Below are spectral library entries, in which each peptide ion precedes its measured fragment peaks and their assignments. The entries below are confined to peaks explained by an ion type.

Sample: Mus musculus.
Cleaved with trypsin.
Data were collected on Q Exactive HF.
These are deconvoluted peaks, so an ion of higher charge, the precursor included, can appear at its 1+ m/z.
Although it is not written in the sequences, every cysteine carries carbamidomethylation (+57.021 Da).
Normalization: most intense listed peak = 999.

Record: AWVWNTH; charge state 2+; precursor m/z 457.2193
72.08/686 (immonium V)|74.06/69 (immonium T)|110.07/404 (immonium H)|156.08/815 (y1)|159.09/290 (immonium W)|230.13/638 (a2)|
239.11/137 (y2-H2O)|257.12/361 (y2)|258.12/999 (b2)|371.17/135 (y3)|400.20/78 (int(VWN))|557.24/130 (y4)
Confidence in the match: 95%